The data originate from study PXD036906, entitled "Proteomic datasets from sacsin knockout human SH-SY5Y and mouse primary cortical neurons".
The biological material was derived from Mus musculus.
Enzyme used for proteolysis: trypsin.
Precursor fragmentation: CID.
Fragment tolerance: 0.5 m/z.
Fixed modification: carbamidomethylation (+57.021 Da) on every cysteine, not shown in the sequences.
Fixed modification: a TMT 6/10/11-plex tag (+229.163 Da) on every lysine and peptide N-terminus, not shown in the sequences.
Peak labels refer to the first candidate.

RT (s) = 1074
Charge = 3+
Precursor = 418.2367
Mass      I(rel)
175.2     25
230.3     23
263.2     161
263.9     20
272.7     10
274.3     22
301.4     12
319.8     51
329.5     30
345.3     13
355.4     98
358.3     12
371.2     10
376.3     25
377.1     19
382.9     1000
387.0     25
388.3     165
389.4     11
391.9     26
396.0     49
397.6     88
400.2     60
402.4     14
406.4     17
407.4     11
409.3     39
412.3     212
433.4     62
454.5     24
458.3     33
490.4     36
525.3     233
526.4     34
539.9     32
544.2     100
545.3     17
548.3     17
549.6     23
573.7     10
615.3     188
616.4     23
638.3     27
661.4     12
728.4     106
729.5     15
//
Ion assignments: y1 +R 175.2; y2 +V 274.3; y3 +N 388.3; y4 +H 525.3; y4++ 263.2; y5 +L 638.3; y5++ 319.8; y6++ +A 355.4; b3 +QGE 544.2; b4 +A 615.3; b5 +L 728.4; b6++ +H 433.4; b7++ +N 490.4; b8++ +V 539.9; p-H2O+++ 412.3; y3 isotope 389.4; y4 isotope 526.4; b3 isotope 545.3; b4 isotope 616.4; b5 isotope 729.5
Peptide call: QGEALHNVR
Conf.: high
Other possibilities: none
Formula: C50[13C]4H90N17[15N]O16
Calculated mass: 1251.6887 Da
Backbone bonds with an ion: 6 of 8
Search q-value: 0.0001
Source protein: Anoctamin-8 (Ano8, Q6PB70)